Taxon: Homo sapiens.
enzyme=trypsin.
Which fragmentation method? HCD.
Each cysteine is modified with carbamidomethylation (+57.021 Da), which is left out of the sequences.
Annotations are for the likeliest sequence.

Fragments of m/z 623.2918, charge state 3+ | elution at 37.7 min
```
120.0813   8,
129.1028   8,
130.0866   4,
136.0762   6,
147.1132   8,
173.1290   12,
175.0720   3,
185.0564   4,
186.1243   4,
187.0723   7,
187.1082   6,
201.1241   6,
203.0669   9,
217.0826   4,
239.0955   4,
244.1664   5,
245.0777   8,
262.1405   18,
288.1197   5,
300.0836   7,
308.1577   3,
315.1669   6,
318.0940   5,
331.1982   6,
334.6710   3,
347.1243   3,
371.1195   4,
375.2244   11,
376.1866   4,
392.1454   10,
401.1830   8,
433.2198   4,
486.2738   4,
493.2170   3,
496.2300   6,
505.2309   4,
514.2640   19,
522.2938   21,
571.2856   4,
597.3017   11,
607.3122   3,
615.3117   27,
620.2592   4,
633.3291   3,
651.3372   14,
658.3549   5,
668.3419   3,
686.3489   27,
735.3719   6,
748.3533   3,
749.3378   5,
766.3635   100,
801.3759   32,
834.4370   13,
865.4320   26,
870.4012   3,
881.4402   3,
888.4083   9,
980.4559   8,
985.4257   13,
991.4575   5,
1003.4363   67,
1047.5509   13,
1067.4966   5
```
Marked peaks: 147.1132 [y1] | 262.1405 [y2] | 375.2244 [y3] | 522.2938 [y4] | 651.3372 [y5] | 766.3635 [y6] | 865.4320 [y7] | 433.2198 [y7++] | 980.4559 [y8] | 1067.4966 [y9] | 401.1830 [b3] | 514.2640 [b4] | 615.3117 [b5] | 308.1577 [b5++] | 686.3489 [b6] | 801.3759 [b7] | 888.4083 [b8] | 1003.4363 [b9] | 129.1028 [y1-H2O] | 130.0866 [y1-NH3] | 633.3291 [y5-H2O] | 748.3533 [y6-H2O] | 749.3378 [y6-NH3] | 597.3017 [b5-H2O] | 668.3419 [b6-H2O] | 334.6710 [b6-H2O++] | 870.4012 [b8-H2O] | 985.4257 [b9-H2O] | 493.2170 [b9-H2O++] | 658.3549 [a6] | 175.0720 [int DS-CO] | 185.0564 [int DS-H2O] | 187.0723 [int AD] | 203.0669 [int DS] | 217.0826 [int DE-CO] | 245.0777 [int DE] | 288.1197 [int TAD] | 300.0836 [int DSD-H2O] | 318.0940 [int DSD] | 376.1866 [int FLD] | 392.1454 [int DEF] | 505.2309 [int DEFL] | 120.0813 [imm F]
Best match: DRELTADSDVDEFLDK (99%)
Modifications: none
Molecular formula: C78H122N20O33
Explained intensity: 82%
Backbone bonds with an ion: 13 of 15
Organism: Homo sapiens
Precursor neutral mass: 1866.854 Da
Stretches of unproven order: D1-E3